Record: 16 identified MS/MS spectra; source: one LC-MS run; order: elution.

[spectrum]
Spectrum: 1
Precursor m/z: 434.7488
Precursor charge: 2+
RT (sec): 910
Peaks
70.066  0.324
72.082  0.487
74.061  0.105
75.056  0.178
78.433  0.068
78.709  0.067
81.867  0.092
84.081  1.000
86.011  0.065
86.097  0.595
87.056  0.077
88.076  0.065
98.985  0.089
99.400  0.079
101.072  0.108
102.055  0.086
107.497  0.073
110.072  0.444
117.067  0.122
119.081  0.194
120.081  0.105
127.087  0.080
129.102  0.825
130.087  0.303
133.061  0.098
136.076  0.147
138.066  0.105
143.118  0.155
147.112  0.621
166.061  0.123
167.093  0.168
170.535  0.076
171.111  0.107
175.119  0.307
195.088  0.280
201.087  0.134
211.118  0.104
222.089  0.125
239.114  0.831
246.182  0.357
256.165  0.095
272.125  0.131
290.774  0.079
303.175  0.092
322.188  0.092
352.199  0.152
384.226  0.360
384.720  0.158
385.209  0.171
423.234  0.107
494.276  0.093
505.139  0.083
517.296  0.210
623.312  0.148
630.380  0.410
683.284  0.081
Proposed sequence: THLAAEVK
Match probability: 0.99
Chemical formula: C38H65N11O12
Residues whose order the peaks leave open: none
Fragment matches:
y1 +K: 147.112
y2 +V: 246.182
y5 +AAE: 517.296
y6 +L: 630.380
y7^2 +H: 384.226
b2 +TH: 239.114
b3 +L: 352.199
b4 +A: 423.234
b5 +A: 494.276
b6 +E: 623.312
y1-H2O: 129.102
y1-NH3: 130.087
a1: 74.061
a2: 211.118
internal AE: 201.087
internal LAA: 256.165
internal AAE: 272.125
internal HLA: 322.188
internal LAAE: 385.209
immonium V: 72.082
immonium K-NH3: 84.081
immonium L/I: 86.097
immonium E: 102.055
immonium H: 110.072

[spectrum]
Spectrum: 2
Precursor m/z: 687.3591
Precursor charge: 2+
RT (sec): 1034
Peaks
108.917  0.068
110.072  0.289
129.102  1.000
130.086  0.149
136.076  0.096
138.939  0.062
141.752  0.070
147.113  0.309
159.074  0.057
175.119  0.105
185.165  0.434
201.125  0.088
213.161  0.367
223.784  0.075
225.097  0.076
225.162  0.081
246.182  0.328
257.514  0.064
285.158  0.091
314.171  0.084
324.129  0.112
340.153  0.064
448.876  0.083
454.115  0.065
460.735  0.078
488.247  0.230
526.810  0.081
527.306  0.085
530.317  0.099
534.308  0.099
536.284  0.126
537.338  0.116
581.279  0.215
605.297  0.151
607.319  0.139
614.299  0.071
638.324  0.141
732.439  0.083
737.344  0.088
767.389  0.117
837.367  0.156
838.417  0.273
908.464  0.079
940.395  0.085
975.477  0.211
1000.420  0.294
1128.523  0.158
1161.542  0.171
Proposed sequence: VLADHADDYKVK
Match probability: 0.99
Chemical formula: C61H96N16O20
Residues whose order the peaks leave open: V1-L2, A3-D4
Fragment matches:
y1 +K: 147.113
y2 +V: 246.182
y4 +YK: 537.338
y6 +DD: 767.389
y7 +A: 838.417
y8 +H: 975.477
y8^2: 488.247
y10 +AD: 1161.542
y10^2: 581.279
b2 +VL: 213.161
b5 +ADH: 536.284
b6 +A: 607.319
b8 +DD: 837.367
b9 +Y: 1000.420
b10 +K: 1128.523
b11^2 +V: 614.299
y1-H2O: 129.102
y1-NH3: 130.086
b11-H2O^2: 605.297
a2: 185.165
internal ADH: 324.129
immonium H: 110.072
immonium Y: 136.076

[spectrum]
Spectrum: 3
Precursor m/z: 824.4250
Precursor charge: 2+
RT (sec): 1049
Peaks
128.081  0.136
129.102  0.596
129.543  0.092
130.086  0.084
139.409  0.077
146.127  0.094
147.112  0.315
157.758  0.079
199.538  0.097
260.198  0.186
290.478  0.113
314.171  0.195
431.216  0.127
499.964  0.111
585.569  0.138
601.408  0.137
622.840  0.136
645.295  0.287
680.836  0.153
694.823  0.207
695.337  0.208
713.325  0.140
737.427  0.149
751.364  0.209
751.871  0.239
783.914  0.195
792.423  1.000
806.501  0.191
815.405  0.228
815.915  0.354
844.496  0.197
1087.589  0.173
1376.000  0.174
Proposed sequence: KVDAM[Oxidation]NEAGDKNVIK
Match probability: 0.90
Chemical formula: C68H118N20O25S
Residues whose order the peaks leave open: K1-M5, N6-E7, A8-D10, K11-N12
Fragment matches:
y1 +K: 147.112
y2 +I: 260.198
y5 +KNV: 601.408
y8 +AGD: 844.496
y10 +NE: 1087.589
b12^2: 645.295
b13^2 +V: 694.823
b14^2 +I: 751.364
y1-H2O: 129.102
y1-NH3: 130.086
y14-NH3^2: 751.871
p-CH4SO^2: 792.423
p-H2O^2: 815.405
p-NH3^2: 815.915

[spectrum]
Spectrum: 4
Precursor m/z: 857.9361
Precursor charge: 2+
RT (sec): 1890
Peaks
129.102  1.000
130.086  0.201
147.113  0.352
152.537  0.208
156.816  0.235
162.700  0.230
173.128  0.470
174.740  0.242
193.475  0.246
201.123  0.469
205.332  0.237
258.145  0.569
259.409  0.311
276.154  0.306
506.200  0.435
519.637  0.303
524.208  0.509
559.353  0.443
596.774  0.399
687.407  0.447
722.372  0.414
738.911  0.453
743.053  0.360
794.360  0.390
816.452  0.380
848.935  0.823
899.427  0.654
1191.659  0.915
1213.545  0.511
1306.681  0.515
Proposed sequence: EAAHDYLVEQGIIEK
Match probability: 0.99
Chemical formula: C76H119N19O26
Residues whose order the peaks leave open: E1-A3, Y6-V8
Fragment matches:
y1 +K: 147.113
y2 +E: 276.154
y5 +GII: 559.353
y6 +Q: 687.407
y7 +E: 816.452
y10 +YLV: 1191.659
y11 +D: 1306.681
y12^2 +H: 722.372
b5: 524.208
b8 +YLV: 899.427
b11 +EQG: 1213.545
y1-H2O: 129.102
y1-NH3: 130.086
y2-H2O: 258.145
b5-H2O: 506.200
p-H2O^2: 848.935

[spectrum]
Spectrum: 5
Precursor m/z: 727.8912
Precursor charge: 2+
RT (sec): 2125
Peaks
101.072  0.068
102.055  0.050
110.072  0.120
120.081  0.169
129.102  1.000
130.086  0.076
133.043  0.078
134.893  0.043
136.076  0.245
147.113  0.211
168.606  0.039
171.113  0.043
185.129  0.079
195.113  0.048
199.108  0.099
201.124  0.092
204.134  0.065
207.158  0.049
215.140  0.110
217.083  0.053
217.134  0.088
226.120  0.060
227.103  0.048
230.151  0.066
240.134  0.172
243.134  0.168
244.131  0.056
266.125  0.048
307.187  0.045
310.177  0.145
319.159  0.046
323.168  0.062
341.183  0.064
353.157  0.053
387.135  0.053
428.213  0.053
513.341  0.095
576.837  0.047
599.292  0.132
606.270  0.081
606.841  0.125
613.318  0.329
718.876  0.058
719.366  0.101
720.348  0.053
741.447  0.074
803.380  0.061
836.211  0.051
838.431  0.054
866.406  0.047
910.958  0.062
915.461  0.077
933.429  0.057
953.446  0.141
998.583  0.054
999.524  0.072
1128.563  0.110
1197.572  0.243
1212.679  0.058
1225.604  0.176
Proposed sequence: KTPEC[Carbamidomethyl]VAFVLYK
Match probability: 0.90
Chemical formula: C68H107N15O18S
Residues whose order the peaks leave open: K1-T2, C5-L10
Fragment matches:
y1 +K: 147.113
y2 +Y: 310.177
y8: 999.524
y9 +E: 1128.563
y10^2 +P: 613.318
b2 +KT: 230.151
y1-H2O: 129.102
y1-NH3: 130.086
p-H2O^2: 718.876
p-NH3^2: 719.366
internal PEC[Carbamidomethyl]: 387.135
immonium E: 102.055
immonium F: 120.081
immonium C(cam): 133.043
immonium Y: 136.076

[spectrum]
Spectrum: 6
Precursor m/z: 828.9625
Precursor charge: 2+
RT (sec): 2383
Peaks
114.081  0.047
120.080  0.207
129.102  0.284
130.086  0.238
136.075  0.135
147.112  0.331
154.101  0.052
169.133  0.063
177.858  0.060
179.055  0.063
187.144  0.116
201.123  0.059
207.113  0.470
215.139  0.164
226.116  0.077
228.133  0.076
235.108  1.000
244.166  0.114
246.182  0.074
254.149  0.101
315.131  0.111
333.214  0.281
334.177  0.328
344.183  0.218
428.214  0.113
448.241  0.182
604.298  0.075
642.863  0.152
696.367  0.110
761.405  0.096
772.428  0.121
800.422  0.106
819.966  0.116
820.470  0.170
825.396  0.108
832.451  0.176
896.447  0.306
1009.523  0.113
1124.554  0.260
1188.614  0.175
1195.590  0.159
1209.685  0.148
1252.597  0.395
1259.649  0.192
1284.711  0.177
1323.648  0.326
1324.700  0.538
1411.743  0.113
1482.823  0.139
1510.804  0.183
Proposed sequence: LTGTPLDREIIDSVK
Match probability: 0.99
Chemical formula: C72H125N19O25
Residues whose order the peaks leave open: G3-T4, P5-I11
Fragment matches:
y1 +K: 147.112
y2 +V: 246.182
y3 +S: 333.214
y4 +D: 448.241
y11: 1284.711
y11^2: 642.863
y14^2 +TGT: 772.428
b2 +LT: 215.139
b11: 1209.685
b12 +D: 1324.700
b13 +S: 1411.743
b14 +V: 1510.804
y1-H2O: 129.102
y1-NH3: 130.086
b3-H2O: 254.149
a2: 187.144
a3: 244.166
a14: 1482.823
Likely also present: SFVAGADIAEM[Oxidation]STLTK [z=2] - b2 235.108, b3 334.177, y9 1009.523, y10 1124.554, y11 1195.590, y13 1323.648

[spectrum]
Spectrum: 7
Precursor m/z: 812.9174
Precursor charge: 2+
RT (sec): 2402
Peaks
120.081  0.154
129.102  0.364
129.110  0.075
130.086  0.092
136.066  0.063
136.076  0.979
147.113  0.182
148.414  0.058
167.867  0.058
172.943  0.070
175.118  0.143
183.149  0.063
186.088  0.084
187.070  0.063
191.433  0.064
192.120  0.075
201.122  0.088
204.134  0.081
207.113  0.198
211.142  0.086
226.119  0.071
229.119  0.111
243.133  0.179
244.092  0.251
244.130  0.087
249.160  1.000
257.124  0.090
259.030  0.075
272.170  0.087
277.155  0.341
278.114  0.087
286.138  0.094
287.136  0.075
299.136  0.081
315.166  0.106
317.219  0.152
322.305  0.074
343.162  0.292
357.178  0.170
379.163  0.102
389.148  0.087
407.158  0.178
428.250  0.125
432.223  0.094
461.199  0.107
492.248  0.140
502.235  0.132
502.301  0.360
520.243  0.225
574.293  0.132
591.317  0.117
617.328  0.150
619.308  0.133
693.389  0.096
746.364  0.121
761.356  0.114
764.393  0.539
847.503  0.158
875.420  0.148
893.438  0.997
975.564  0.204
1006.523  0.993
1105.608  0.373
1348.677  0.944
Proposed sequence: LYGGEVIEFDGQAVK
Match probability: 0.99
Chemical formula: C74H113N17O24
Residues whose order the peaks leave open: L1-Y2, G3-E5, G11-Q12, A13-V14
Fragment matches:
y1 +K: 147.113
y3 +AV: 317.219
y5 +GQ: 502.301
y6 +D: 617.328
y7 +F: 764.393
y8 +E: 893.438
y9 +I: 1006.523
y10 +V: 1105.608
y13 +GGE: 1348.677
b2 +LY: 277.155
b5 +GGE: 520.243
b6 +V: 619.308
y1-H2O: 129.102
y1-NH3: 130.086
y4-NH3: 428.250
y8-H2O: 875.420
b5-H2O: 502.235
a2: 249.160
a5: 492.248
a6: 591.317
internal GQ: 186.088
internal GE: 187.070
internal EV-CO: 201.122
internal EV: 229.119
internal IE: 243.133
internal GGE: 244.092
internal GQA: 257.124
internal YGG: 278.114
internal GEV: 286.138
internal GGEV: 343.162
internal YGGE: 407.158
immonium F: 120.081
immonium Y: 136.076

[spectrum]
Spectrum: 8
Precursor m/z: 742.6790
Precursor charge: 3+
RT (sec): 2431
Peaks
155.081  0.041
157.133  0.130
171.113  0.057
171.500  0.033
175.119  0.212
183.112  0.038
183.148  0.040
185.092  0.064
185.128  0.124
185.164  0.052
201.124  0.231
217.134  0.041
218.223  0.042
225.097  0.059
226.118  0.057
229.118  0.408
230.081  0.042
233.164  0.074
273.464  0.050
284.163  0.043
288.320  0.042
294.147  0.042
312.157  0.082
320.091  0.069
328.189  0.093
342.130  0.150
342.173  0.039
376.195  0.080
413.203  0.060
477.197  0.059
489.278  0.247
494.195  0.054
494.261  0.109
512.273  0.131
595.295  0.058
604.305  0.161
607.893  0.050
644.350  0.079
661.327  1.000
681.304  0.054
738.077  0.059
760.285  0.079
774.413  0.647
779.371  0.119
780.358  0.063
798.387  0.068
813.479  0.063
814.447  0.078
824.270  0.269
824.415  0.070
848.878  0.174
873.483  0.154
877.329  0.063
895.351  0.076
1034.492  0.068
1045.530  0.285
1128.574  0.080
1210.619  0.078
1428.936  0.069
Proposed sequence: VEVTTPEDYM[Oxidation]GDVIGDINSR
Match probability: 0.99
Chemical formula: C93H148N24O37S
Residues whose order the peaks leave open: V1-E2, P6-M10, G11-D12, N18-S19
Fragment matches:
y1 +R: 175.119
y3 +NS: 376.195
y4 +I: 489.278
y5 +D: 604.305
y6 +G: 661.327
y7 +I: 774.413
y8 +V: 873.483
y10 +GD: 1045.530
y15^2: 848.878
b2 +VE: 229.118
b3 +V: 328.189
y5-NH3^2: 294.147
b5-H2O: 512.273
a2: 201.124
internal IG: 171.113
internal M[Oxidation]GD: 320.091
internal PED: 342.130

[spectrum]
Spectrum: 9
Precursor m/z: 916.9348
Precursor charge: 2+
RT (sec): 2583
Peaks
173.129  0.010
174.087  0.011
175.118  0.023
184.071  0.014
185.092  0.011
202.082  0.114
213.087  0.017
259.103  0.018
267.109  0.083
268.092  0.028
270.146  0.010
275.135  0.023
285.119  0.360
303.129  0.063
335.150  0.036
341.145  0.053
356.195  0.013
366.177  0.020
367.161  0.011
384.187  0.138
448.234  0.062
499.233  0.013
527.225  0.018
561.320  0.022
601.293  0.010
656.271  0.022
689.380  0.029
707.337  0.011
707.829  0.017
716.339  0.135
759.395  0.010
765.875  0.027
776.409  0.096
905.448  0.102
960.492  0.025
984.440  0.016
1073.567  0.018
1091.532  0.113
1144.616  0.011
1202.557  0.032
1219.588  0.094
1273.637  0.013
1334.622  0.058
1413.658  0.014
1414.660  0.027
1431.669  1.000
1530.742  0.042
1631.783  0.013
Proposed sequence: NSTVPDQWESQILC[Carbamidomethyl]R
Match probability: 0.99
Chemical formula: C77H121N23O27S
Residues whose order the peaks leave open: N1-S2
Fragment matches:
y1 +R: 175.118
y2 +C[Carbamidomethyl]: 335.150
y3 +L: 448.234
y4 +I: 561.320
y5 +Q: 689.380
y6 +S: 776.409
y7 +E: 905.448
y8 +W: 1091.532
y9 +Q: 1219.588
y10 +D: 1334.622
y11 +P: 1431.669
y11^2: 716.339
y12 +V: 1530.742
y12^2: 765.875
y13 +T: 1631.783
b2 +NS: 202.082
b3 +T: 303.129
y9-NH3: 1202.557
y9-H2O^2: 601.293
y11-H2O: 1413.658
y11-NH3: 1414.660
y11-H2O^2: 707.337
y11-NH3^2: 707.829
b2-H2O: 184.071
b3-H2O: 285.119
b4-H2O: 384.187
a2: 174.087
a3: 275.135
internal PD-CO: 185.092
internal PD: 213.087
internal PDQ: 341.145
internal PDQW: 527.225
internal PDQWE: 656.271

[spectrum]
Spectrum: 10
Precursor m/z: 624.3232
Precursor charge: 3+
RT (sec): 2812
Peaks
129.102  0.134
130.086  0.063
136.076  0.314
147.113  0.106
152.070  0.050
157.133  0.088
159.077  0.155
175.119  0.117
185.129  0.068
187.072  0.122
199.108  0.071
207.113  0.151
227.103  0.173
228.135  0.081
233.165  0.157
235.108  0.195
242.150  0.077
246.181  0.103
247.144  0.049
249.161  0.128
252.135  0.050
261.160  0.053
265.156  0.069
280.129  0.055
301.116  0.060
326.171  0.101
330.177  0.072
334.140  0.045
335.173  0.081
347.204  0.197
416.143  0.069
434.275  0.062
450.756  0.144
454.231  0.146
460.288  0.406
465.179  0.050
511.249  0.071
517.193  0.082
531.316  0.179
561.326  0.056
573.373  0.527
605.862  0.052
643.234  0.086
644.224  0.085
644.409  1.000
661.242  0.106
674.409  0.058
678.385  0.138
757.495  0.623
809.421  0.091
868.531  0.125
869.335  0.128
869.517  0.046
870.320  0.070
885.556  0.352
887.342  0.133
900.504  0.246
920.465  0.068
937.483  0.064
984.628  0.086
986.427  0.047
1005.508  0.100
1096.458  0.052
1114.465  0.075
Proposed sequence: DANDTGSPEVQIAILTAR
Match probability: 0.99
Chemical formula: C78H131N23O30
Residues whose order the peaks leave open: D1-A2, G6-S7, P8-E9, T16-A17
Fragment matches:
y1 +R: 175.119
y3 +TA: 347.204
y4 +L: 460.288
y5 +I: 573.373
y6 +A: 644.409
y7 +I: 757.495
y8 +Q: 885.556
y9 +V: 984.628
y11^2 +PE: 605.862
b2 +DA: 187.072
b3 +N: 301.116
b4 +D: 416.143
b5 +T: 517.193
b7 +GS: 661.242
b9 +PE: 887.342
b11 +VQ: 1114.465
y3-NH3: 330.177
y8-NH3: 868.531
y8-H2O^2: 434.275
b7-H2O: 643.234
b7-NH3: 644.224
b9-H2O: 869.335
b9-NH3: 870.320
b11-H2O: 1096.458
a2: 159.077
internal IA-CO: 157.133
internal IA: 185.129
internal PE-CO: 199.108
internal PE: 227.103
internal VQ: 228.135
internal QI: 242.150
internal PEV: 326.171
internal PEVQ: 454.231

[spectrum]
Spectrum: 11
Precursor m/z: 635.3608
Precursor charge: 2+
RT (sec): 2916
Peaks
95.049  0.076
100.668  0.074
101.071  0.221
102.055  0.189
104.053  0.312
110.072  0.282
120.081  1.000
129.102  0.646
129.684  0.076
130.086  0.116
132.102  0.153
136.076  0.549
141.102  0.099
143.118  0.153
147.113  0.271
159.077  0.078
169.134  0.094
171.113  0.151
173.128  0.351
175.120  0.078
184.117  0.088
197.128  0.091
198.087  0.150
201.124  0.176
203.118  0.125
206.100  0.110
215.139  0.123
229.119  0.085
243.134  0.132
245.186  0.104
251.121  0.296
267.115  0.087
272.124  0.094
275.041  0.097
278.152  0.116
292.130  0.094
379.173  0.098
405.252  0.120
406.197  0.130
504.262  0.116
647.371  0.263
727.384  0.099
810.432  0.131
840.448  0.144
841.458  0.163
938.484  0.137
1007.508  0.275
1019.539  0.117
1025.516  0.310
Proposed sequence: KYLELYQSIL
Match probability: 0.99
Chemical formula: C61H96N12O17
Residues whose order the peaks leave open: K1-L3, E4-L5
Fragment matches:
y1 +L: 132.102
y2 +I: 245.186
b3 +KYL: 405.252
b5 +EL: 647.371
b6 +Y: 810.432
b7 +Q: 938.484
b8 +S: 1025.516
b8-H2O: 1007.508
b8-H2O^2: 504.262
internal YLE: 406.197
immonium Q: 101.071
immonium E: 102.055
immonium Y: 136.076

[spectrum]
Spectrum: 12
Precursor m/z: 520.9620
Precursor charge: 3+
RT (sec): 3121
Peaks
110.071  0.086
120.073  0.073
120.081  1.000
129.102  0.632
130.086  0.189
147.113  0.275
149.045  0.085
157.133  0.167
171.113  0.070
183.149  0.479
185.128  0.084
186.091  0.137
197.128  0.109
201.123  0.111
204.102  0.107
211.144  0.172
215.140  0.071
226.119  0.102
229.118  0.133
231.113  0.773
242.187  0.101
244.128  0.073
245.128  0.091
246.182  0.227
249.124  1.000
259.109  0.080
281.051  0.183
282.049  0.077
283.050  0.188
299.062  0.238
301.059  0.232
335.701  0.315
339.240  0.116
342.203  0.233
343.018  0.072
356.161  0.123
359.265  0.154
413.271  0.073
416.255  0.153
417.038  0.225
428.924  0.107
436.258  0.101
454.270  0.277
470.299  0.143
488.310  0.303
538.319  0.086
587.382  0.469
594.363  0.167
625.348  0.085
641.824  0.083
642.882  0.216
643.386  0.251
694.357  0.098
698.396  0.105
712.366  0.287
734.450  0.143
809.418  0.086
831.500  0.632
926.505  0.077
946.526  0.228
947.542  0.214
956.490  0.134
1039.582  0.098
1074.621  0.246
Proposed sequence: EFPLKDPFVELVK
Match probability: 0.99
Chemical formula: C76H117N15O20
Residues whose order the peaks leave open: E1-F2
Fragment matches:
y1 +K: 147.113
y2 +V: 246.182
y3 +L: 359.265
y4 +E: 488.310
y5 +V: 587.382
y6 +F: 734.450
y7 +P: 831.500
y7^2: 416.255
y8 +D: 946.526
y9 +K: 1074.621
y10^2 +L: 594.363
y11^2 +P: 642.882
y11^3: 428.924
y1-H2O: 129.102
y1-NH3: 130.086
y4-H2O: 470.299
b2-H2O: 259.109
b3-H2O: 356.161
b6-H2O: 712.366
b7-H2O: 809.418
b8-H2O: 956.490
a2: 249.124
internal PL-CO: 183.149
internal VE-CO: 201.123
internal PL: 211.144
internal VE: 229.118
internal LK: 242.187
internal KD: 244.128
internal FP: 245.128
internal PLK: 339.240
internal VEL: 342.203
internal PLKD: 454.270
immonium F: 120.081
y11^2+i: 643.386

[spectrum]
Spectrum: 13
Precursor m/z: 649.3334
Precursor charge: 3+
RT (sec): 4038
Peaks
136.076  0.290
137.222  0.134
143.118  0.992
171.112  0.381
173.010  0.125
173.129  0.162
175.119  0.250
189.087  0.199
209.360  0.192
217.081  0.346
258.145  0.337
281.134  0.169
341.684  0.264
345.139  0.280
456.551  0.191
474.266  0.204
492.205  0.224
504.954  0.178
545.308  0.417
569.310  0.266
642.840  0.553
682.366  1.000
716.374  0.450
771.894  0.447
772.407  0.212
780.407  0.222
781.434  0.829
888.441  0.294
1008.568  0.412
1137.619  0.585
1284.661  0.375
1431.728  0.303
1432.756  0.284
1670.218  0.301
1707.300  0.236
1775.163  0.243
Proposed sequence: AVSEQFFENLVHALGER
Match probability: 0.99
Chemical formula: C87H132N24O27
Residues whose order the peaks leave open: A1-V2, N9-L10, L14-E16
Fragment matches:
y1 +R: 175.119
y4 +LGE: 474.266
y5 +A: 545.308
y6 +H: 682.366
y6^2: 341.684
y7 +V: 781.434
y9 +NL: 1008.568
y10 +E: 1137.619
y10^2: 569.310
y11 +F: 1284.661
y11^2: 642.840
y12 +F: 1431.728
y12^2: 716.374
y13^2 +Q: 780.407
y15^2 +SE: 888.441
b2 +AV: 171.112
b3 +S: 258.145
y13-NH3^2: 771.894
a2: 143.118
internal SE-CO: 189.087
internal SE: 217.081
internal SEQ: 345.139

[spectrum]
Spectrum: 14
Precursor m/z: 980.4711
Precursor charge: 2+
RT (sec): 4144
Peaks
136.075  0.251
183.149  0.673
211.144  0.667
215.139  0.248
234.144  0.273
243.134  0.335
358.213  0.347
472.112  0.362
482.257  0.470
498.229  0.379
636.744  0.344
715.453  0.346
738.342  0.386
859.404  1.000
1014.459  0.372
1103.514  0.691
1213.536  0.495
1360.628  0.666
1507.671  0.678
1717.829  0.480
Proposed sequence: IEPLFEQMIDFDTFSK
Match probability: 0.90
Chemical formula: C91H134N18O28S
Residues whose order the peaks leave open: I1-E2, P3-L4, E6-Q7, M8-D12, T13-F14, S15-K16
Fragment matches:
y2 +SK: 234.144
y4 +TF: 482.257
y9: 1103.514
y11 +EQ: 1360.628
y12 +F: 1507.671
y14 +PL: 1717.829
y14^2: 859.404
b2 +IE: 243.134
y10-H2O: 1213.536
a2: 215.139
internal PL-CO: 183.149
internal PL: 211.144
internal PLF: 358.213

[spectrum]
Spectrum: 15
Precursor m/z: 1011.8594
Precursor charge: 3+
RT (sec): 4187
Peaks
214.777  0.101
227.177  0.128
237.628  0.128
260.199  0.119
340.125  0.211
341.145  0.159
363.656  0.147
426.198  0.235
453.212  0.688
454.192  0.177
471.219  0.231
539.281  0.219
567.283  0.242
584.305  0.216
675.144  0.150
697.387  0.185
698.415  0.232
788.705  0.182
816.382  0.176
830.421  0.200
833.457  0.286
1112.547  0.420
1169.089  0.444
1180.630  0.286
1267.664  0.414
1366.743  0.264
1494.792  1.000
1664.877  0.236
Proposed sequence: EGGNILILGGC[Carbamidomethyl]GPMGLGAVSYALAFENKPK
Match probability: 0.90
Chemical formula: C135H217N35O40S2
Residues whose order the peaks leave open: E1-I5, G9-L16, G17-A18, Y21-L23, A24-K30
Fragment matches:
y7: 833.457
y10 +YAL: 1180.630
y11 +S: 1267.664
y12 +V: 1366.743
y14 +GA: 1494.792
y22^2: 1112.547
y23^2 +L: 1169.089
b5: 471.219
b6 +L: 584.305
b7 +I: 697.387
b4-H2O: 340.125
b5-H2O: 453.212
b5-NH3: 454.192
b6-NH3: 567.283
internal IL: 227.177

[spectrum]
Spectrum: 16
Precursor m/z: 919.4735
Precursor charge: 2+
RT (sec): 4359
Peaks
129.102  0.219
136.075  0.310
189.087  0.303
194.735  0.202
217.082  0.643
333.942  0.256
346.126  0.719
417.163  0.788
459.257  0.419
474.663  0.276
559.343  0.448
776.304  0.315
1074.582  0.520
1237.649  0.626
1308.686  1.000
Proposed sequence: SEEAIAYIC[Carbamidomethyl]EIGELLK
Match probability: 0.90
Chemical formula: C81H132N18O28S
Residues whose order the peaks leave open: S1-E2, I8-I11, G12-K16
Fragment matches:
y5: 559.343
y9: 1074.582
y10 +Y: 1237.649
y11 +A: 1308.686
b2 +SE: 217.082
b3 +E: 346.126
b4 +A: 417.163
y1-H2O: 129.102
a2: 189.087
immonium Y: 136.075

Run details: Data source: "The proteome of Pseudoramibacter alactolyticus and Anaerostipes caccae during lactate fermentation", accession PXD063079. Species listed for the study: Anaerostipes caccae and Pseudoramibacter alactolyticus. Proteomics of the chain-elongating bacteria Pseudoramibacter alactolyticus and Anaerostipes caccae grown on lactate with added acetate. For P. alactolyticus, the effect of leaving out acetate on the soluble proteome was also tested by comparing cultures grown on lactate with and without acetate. Experimental condition: material: cells; time: mid-exponential phase. Enzyme: trypsin. MS2 spectra: HCD, acquired on Q Exactive.